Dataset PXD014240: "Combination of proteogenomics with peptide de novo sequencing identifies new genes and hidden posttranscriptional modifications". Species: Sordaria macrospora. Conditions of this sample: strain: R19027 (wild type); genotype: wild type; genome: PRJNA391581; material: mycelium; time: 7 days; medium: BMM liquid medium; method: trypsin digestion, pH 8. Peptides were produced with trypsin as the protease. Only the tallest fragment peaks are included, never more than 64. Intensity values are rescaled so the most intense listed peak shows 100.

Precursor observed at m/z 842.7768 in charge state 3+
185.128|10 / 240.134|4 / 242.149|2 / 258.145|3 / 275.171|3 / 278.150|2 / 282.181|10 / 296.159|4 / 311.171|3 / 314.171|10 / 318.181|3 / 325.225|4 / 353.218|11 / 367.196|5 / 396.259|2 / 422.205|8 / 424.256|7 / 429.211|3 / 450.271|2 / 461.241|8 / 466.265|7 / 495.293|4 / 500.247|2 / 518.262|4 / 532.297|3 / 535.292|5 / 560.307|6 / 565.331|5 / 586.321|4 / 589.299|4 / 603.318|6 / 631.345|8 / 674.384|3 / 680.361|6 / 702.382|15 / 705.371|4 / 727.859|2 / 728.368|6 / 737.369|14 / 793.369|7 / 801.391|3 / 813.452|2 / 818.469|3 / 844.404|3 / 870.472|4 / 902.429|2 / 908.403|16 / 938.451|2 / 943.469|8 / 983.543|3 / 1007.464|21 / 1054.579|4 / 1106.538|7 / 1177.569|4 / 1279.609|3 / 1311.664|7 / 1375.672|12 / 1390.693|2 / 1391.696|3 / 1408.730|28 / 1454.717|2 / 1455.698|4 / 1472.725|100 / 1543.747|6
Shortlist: {"ALEFVAAPALAPPTAVVDEELM(+15.99)QK": 0.99}
Calculated monoisotopic mass: 2525.3087 Da
Error: -0.1 ppm
Explained intensity: 80%
Bond coverage: 18 of 23
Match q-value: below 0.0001
Neutral mass: 2525.309 Da
Marked peaks: y2 (275.171), y3 (422.205), y4 (535.292), y6 (793.369), y7 (908.403), y8 (1007.464), y9 (1106.538), y10 (1177.569), y10 2+ (589.299), y12 (1375.672), y13 (1472.725), y14 (1543.747), b2 (185.128), b3 (314.171), b4 (461.241), b5 (560.307), b6 (631.345), b7 (702.382), b9 (870.472), b10 (983.543), b11 (1054.579), y2-NH3 (258.145), y4-NH3 (518.262), y7-CH4SO (844.404), y8-CH4SO (943.469), y13-CH4SO (1408.730), y13-H2O (1454.717), y13-NH3 (1455.698), y13-H2O 2+ (727.859), b3-H2O (296.159), a7 (674.384), AAP internal (240.134), VAA internal (242.149), PAL internal (282.181), AAPA internal (311.171), FVA internal (318.181), APAL internal (353.218), APPT internal (367.196), PALAP internal (450.271), PPTAV internal (466.265), PPTAVV internal (565.331)